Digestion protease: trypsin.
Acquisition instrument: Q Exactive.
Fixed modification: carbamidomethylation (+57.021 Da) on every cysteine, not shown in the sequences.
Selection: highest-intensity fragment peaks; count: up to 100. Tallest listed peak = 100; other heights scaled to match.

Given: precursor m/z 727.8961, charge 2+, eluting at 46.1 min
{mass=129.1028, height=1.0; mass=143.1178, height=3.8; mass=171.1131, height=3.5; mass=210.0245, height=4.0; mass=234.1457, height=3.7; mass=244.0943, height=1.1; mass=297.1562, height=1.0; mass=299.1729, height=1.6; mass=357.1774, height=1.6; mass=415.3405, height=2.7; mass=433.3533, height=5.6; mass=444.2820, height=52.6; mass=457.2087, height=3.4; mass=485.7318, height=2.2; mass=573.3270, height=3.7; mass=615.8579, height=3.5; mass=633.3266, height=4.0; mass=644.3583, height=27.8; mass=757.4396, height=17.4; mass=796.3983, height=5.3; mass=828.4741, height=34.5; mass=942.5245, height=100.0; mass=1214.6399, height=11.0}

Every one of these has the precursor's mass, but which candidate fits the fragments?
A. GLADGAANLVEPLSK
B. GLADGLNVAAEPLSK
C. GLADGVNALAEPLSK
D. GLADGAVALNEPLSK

The answer is C, GLADGVNALAEPLSK.

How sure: almost certain
Fragment matches:
y1-H2O 129.1028
a2 143.1178
b2 171.1131
y2 234.1457
internal ADG 244.0943
internal NAL 299.1729
b4 357.1774
y4 444.2820
y5 573.3270
y6 644.3583
y7 757.4396
y8 828.4741
y9 942.5245